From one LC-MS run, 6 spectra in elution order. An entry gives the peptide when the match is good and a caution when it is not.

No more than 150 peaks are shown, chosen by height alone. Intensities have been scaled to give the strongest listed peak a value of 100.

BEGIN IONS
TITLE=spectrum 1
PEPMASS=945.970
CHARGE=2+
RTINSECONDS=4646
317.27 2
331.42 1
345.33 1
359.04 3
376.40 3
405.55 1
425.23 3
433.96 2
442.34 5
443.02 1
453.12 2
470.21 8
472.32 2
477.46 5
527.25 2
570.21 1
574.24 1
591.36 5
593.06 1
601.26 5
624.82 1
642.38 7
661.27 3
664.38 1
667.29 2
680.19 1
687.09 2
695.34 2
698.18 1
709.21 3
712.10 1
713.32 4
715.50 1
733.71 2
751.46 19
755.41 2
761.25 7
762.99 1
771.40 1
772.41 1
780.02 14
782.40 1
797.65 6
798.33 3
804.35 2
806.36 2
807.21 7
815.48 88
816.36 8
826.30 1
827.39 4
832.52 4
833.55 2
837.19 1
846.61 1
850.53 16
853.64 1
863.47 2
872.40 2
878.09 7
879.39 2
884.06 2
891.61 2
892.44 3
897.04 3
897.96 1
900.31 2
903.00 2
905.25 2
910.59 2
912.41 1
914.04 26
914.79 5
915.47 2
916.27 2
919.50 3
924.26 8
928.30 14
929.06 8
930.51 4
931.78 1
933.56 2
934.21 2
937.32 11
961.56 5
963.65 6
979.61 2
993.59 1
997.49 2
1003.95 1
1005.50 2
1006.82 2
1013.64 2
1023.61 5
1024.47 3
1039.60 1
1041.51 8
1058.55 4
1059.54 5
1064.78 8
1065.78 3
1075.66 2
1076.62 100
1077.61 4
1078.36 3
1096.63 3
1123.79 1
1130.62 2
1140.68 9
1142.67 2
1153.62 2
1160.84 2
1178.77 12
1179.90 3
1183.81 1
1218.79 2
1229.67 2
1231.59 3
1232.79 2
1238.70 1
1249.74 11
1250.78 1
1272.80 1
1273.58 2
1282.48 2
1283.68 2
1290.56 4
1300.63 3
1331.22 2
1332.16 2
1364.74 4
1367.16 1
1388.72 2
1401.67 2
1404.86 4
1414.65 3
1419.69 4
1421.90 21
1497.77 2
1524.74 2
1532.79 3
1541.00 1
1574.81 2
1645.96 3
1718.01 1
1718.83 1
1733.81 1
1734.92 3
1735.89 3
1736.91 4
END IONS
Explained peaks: 376.40 is y1, 442.34 is a4, 470.21 is b4, 477.46 is y2, 527.25 is b5, 591.36 is y3, 642.38 is b6, 713.32 is b7, 751.46 is y4, 780.02 is y12²⁺, 815.48 is y13²⁺, 827.39 is b8, 832.52 is y5-H2O, 850.53 is y5, 928.30 is b9, 937.32 is parent-H2O²⁺, 963.65 is y6, 1023.61 is b10-H2O, 1041.51 is b10, 1064.78 is y7, 1065.78 is y7+i, 1140.68 is b11, 1178.77 is y8, 1179.90 is y8+i, 1249.74 is y9, 1250.78 is y9+i, 1283.68 is b12-NH3, 1300.63 is b12, 1364.74 is y10, 1404.86 is y11-NH3, 1414.65 is b13, 1421.90 is y11
Matches:
#1 FNAHGDANTIVC[+57.0215]NTK[+229.1629]	secure, 99%
Protein: Galectin-1 (Lgals1, P16045)

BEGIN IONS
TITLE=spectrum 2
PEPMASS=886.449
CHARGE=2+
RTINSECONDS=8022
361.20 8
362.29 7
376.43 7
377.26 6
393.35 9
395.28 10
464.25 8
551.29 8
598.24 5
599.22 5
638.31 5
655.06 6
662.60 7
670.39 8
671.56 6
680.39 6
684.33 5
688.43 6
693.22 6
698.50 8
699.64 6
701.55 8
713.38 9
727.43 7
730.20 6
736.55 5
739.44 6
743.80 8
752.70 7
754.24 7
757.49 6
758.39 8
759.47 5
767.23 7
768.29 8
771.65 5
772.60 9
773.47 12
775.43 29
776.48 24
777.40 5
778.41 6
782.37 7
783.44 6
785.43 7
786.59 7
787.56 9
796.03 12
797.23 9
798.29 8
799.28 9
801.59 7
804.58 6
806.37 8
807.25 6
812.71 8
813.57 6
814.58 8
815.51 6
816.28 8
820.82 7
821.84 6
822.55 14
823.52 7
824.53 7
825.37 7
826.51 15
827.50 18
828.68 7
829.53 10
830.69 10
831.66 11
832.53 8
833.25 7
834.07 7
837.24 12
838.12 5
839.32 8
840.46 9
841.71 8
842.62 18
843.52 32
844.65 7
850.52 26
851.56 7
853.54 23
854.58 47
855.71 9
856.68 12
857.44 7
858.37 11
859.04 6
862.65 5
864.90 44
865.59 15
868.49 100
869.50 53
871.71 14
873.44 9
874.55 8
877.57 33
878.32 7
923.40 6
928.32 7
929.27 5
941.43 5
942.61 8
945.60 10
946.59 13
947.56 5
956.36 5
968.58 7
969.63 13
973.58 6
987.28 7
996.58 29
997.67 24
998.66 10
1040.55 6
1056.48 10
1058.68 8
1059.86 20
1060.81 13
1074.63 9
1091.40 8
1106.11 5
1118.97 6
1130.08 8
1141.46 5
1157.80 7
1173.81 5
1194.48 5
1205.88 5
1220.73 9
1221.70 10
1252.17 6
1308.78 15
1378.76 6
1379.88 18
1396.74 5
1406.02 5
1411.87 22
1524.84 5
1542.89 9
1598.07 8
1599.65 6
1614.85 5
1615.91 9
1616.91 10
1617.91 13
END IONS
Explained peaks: 361.20 is y2, 393.35 is b1, 551.29 is b3, 680.39 is b4-H2O, 698.50 is b4, 757.49 is y6-H2O, 775.43 is y6, 827.50 is b5, 828.68 is b5+i, 877.57 is parent-H2O²⁺, 945.60 is y8, 969.63 is a7, 1074.63 is y9, 1221.70 is y10, 1308.78 is y11, 1379.88 is y12, 1411.87 is b11
Matches:
#1 [+229.1629]-YASFQ[+0.9840]GIPSTEWR	probable, 85%
Protein: LHFPL tetraspan subfamily member 6 protein (Lhfpl6, Q8BM86)

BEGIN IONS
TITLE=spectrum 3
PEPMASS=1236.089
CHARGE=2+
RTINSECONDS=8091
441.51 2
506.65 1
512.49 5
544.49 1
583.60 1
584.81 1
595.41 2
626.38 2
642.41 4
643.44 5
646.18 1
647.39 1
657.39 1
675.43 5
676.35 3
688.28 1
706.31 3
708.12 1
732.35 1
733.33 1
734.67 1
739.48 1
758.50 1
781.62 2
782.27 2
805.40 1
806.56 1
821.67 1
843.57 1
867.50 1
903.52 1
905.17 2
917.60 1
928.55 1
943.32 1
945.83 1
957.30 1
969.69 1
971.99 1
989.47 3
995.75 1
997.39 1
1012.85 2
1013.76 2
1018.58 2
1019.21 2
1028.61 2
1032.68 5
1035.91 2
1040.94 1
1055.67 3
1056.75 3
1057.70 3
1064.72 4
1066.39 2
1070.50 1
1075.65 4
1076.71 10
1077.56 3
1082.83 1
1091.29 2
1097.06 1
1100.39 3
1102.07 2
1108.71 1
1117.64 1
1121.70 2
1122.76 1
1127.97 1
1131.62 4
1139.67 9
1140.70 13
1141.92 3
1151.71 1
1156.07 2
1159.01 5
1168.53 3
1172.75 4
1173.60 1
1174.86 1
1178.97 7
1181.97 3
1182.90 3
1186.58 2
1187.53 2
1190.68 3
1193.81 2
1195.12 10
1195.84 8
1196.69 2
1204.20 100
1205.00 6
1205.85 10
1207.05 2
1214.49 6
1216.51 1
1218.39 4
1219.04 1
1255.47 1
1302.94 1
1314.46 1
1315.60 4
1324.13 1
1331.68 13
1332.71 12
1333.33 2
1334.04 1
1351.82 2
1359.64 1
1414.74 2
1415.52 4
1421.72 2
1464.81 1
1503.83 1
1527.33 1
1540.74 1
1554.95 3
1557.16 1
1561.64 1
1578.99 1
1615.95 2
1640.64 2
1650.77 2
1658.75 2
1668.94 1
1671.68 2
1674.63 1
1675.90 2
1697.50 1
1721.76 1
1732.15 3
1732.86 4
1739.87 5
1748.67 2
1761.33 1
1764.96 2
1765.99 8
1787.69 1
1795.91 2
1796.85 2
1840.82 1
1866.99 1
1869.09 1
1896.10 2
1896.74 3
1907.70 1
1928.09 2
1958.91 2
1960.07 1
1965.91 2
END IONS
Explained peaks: 441.51 is b2, 512.49 is b3, 675.43 is b4, 676.35 is b4+i, 706.31 is y6, 1056.75 is b8, 1057.70 is b8+i, 1064.72 is y19²⁺, 1140.70 is y10, 1331.68 is b10, 1332.71 is b10+i, 1650.77 is b13, 1739.87 is y15, 1765.99 is b14, 1796.85 is y16
Matches:
#1 [+229.1629]-NPAYGPNIC[+57.0215]DGN[+0.9840]FDTVAM[+15.9949]LR	outside chance, 30%
#2 [+229.1629]-NPAYGPNIC[+57.0215]DGNFDTVAM[+15.9949]LR picked at isotope +1	outside chance, 30%
#3 [+229.1629]-NPAYGPN[+0.9840]IC[+57.0215]DGNFDTVAM[+15.9949]LR	outside chance, 15%
A deamidated peptide is hard to tell from a heavier isotope of the unmodified one.

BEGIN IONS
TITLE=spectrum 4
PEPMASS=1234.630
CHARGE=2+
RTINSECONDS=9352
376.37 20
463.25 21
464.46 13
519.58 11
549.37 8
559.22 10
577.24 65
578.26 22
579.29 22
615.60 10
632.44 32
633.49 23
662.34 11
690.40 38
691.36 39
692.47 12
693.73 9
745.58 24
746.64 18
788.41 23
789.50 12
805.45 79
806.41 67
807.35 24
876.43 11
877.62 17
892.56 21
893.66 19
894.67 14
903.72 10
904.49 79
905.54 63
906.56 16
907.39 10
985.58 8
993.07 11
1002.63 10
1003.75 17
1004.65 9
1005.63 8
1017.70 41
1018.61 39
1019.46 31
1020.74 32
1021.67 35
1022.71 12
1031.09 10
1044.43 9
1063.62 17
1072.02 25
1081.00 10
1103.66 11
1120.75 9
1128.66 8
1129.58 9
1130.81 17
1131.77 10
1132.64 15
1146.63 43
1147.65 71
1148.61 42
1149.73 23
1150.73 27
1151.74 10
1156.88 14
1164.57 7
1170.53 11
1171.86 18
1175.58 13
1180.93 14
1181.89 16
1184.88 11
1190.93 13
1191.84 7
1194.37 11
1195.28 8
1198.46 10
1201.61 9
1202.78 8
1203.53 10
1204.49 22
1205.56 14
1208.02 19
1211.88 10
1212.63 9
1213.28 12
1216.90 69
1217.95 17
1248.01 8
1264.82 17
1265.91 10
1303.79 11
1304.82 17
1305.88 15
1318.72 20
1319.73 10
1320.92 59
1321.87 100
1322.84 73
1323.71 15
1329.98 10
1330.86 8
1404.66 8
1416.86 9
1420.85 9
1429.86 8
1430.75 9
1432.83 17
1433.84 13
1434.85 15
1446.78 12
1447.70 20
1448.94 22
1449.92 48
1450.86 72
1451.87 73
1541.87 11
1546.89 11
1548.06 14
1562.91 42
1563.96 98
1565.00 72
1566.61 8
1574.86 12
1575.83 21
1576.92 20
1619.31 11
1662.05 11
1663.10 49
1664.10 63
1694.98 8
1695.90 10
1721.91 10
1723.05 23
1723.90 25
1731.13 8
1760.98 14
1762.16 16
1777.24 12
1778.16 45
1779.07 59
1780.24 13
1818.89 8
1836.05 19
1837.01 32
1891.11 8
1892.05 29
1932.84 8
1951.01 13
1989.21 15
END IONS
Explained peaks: 549.37 is a3, 577.24 is b3, 578.26 is b3+i, 690.40 is b4, 805.45 is b5, 892.56 is b6, 1002.63 is b7-H2O, 1003.75 is b7-NH3, 1004.65 is b7-NH3+i, 1017.70 is y9, 1020.74 is b7, 1164.57 is y10, 1304.82 is b9, 1305.88 is b9+i, 1434.85 is b10-NH3, 1448.94 is y12, 1451.87 is b10, 1562.91 is b11-H2O, 1662.05 is b12-H2O, 1664.10 is y14, 1760.98 is y15-H2O, 1762.16 is y15-H2O+i, 1779.07 is y15, 1780.24 is y15+i, 1892.05 is y16
Matches:
#1 [+229.1629]-FSILN[+0.9840]SQHM[+15.9949]FEVLAAMDLR	uncertain, 60%
#2 [+229.1629]-FSILN[+0.9840]SQHMFEVLAAM[+15.9949]DLR	outside chance, 30%
Too few site-determining ions to place the modification firmly.
Protein: FAST kinase domain-containing protein 2, mitochondrial (Fastkd2, Q922E6)

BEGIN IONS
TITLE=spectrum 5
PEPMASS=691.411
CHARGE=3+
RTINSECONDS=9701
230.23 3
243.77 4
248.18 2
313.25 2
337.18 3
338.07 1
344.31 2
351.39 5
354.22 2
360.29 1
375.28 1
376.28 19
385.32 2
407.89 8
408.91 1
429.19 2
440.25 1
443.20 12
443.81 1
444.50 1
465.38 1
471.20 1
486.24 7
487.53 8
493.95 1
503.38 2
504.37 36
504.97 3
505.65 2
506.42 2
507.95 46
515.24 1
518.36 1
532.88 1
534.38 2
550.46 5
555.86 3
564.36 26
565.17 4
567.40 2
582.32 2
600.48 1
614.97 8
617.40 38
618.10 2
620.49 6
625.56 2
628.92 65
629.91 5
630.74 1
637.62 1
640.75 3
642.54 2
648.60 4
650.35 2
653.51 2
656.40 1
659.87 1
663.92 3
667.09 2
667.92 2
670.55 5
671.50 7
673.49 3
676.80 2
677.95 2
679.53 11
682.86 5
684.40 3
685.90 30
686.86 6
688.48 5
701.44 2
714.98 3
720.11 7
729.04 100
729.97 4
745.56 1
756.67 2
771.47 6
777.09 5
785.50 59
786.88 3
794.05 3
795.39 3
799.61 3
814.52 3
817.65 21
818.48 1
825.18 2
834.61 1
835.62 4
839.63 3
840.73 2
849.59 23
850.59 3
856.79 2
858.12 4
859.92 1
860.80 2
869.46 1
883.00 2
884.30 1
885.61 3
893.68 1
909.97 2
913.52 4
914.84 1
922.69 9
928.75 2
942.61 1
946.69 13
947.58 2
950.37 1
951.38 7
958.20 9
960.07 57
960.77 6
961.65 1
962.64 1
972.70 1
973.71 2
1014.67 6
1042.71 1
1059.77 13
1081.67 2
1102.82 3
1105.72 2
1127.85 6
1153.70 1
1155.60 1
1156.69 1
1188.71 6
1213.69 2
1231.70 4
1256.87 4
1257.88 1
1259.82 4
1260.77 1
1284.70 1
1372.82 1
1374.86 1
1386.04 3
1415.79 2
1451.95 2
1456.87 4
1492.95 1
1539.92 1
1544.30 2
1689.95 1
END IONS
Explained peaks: 376.28 is y1, 487.53 is y6²⁺, 550.46 is b8²⁺, 614.97 is y8²⁺, 679.53 is y9²⁺, 714.98 is y10²⁺, 771.47 is y11²⁺, 799.61 is b12²⁺
Matches:
#1 [+229.1629]-VN[+0.9840]SLAERVDRVQVK[+229.1629]	outside chance, 30%

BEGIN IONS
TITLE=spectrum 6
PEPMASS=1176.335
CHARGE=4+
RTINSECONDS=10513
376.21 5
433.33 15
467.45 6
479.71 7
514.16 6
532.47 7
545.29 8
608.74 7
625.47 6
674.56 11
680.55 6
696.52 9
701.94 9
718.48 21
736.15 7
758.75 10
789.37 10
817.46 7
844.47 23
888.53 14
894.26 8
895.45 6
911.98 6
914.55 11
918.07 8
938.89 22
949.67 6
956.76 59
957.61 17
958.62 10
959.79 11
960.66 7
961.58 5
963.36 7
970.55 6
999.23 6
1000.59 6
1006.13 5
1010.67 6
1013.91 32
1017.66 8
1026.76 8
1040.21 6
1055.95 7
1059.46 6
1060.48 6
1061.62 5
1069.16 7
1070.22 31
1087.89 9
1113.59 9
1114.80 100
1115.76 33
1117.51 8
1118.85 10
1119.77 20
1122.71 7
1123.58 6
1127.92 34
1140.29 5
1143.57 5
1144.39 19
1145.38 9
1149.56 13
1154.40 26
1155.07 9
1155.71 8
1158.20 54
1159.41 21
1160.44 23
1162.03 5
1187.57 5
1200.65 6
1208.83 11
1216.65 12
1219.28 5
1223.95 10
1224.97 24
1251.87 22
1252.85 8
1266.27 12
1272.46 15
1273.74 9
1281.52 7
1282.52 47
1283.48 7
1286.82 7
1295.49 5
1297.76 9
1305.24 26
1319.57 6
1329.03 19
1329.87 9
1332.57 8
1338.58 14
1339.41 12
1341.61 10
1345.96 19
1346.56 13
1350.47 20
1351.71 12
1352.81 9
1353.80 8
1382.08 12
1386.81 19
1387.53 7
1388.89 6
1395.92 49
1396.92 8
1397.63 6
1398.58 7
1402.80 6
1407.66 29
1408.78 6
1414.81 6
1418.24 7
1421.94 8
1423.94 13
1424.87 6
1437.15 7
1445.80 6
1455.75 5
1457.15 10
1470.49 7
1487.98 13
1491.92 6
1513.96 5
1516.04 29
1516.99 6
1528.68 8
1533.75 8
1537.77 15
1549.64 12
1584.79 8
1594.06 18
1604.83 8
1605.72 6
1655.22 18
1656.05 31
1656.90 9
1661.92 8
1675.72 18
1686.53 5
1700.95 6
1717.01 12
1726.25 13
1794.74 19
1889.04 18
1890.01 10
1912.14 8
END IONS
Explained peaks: 433.33 is y2, 532.47 is y3, 545.29 is b3, 674.56 is b4, 718.48 is y4, 789.37 is y5, 844.47 is b6, 888.53 is y6, 956.76 is y15²⁺, 1013.91 is b18²⁺, 1017.66 is y7, 1070.22 is b19²⁺, 1114.80 is y8, 1115.76 is y8+i, 1117.51 is b8, 1118.85 is b20-H2O²⁺, 1127.92 is b20²⁺, 1216.65 is b9, 1251.87 is y9, 1252.85 is y9+i, 1282.52 is y20²⁺, 1345.96 is b10, 1395.92 is b24²⁺, 1402.80 is b11, 1516.04 is y11, 1516.99 is y11+i, 1533.75 is b12, 1537.77 is b27²⁺, 1604.83 is b13, 1605.72 is b13+i, 1661.92 is b14, 1700.95 is b15-H2O, 1889.04 is b17, 1890.01 is b17+i, 1912.14 is y15
Matches:
#1 [+229.1629]-AEDEGIIC[+57.0215]VEGMAGGAVHIDYN[+0.9840]C[+57.0215]VPSVIYTHPEVAWVGK[+229.1629]	favoured, 80%
#2 [+229.1629]-AEDEGIIC[+57.0215]VEGMAGGAVHIDYNC[+57.0215]VPSVIYTHPEVAWVGK[+229.1629] picked at isotope +1	outside chance, 5%
A deamidated peptide is hard to tell from a heavier isotope of the unmodified one.
Protein: Dihydrolipoyl dehydrogenase, mitochondrial (Dld, O08749)

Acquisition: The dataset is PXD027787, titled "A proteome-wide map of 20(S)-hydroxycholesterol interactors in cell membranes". Source organism: Mus musculus. Recorded for this sample: strain: NIH3T3; material: cell lysate; extract: biotinylated 20(S)-hydroxycholesterol probe pulldown; method: TMT10plex labelling, real-time search. The proteins were cleaved with trypsin. The experiment used CID for fragmentation. Low-resolution MS/MS; allow 0.5 m/z on fragment masses.